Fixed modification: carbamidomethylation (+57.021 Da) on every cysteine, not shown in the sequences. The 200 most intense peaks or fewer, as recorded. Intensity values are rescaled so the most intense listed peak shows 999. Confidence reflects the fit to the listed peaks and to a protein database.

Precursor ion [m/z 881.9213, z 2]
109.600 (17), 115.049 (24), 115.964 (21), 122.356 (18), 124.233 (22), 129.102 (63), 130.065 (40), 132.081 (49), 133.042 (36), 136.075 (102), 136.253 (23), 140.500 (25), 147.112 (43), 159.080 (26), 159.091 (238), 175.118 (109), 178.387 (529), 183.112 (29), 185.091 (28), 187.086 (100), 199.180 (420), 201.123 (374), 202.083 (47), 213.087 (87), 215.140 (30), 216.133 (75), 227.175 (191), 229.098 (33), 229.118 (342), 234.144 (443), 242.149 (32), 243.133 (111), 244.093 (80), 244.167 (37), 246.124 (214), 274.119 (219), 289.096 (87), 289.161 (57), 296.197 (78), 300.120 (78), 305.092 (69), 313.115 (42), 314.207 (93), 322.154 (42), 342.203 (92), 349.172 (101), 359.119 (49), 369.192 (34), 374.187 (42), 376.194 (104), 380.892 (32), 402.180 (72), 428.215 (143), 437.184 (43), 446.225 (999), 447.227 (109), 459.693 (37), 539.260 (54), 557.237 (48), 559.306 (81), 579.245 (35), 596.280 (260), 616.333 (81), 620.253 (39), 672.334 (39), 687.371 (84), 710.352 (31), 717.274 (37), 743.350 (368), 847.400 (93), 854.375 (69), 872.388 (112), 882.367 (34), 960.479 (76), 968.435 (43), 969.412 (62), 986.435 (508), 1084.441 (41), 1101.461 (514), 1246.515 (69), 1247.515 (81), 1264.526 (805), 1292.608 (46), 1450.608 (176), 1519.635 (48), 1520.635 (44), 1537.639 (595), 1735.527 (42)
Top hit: DLLENSMLCAGIPDSK (confidence 99%)
Formula: C73H123N19O27S2
Precursor mass error: +0.2 ppm
Share of listed intensity explained: 32%
Backbone bonds with an ion: 12 of 15
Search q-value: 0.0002
Source protein: Kallikrein-7 (KLK7, P49862)
Species: Homo sapiens
Neutral mass: 1761.828 Da
Order taken from the database: D1-L2, N5-M7
Ions assigned: y4 at 446.225 | y2 at 234.144 | a2 at 201.123 | b2 at 229.118 | y4-H2O at 428.215 | y4 isotope at 447.227 | y3 at 349.172 | y8 at 847.400 | a3 at 314.207 | b3 at 342.203 | CAG internal at 289.096 | y7 at 687.371 | y5 at 559.306 | y6 at 616.333 | PDS internal at 300.120 | y9 at 960.479 | y2-H2O at 216.133 | LCAG internal at 402.180 | y1-H2O at 129.102 | y12 at 1292.608 | y1 at 147.112 | immonium C(cam) at 133.042 | AGI internal at 242.149
Likely also present: LISWYDNEFGYSNR, charge 2, m/z 882.41; its peaks: y1 at 175.118 | b2 at 227.175 | y2 at 289.161 | y3 at 376.194 | y4 at 539.260 | y5 at 596.280 | y6 at 743.350 | y7 at 872.388 | y8 at 986.435 | y9 at 1101.461 | y10 at 1264.526 | y11 at 1450.608 | y12 at 1537.639

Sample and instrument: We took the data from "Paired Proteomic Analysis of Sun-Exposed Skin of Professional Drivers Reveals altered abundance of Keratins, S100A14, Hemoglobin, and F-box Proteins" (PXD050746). The material is from Homo sapiens. Enzyme: trypsin. Instrument: Orbitrap Fusion Lumos (fragmentation by HCD).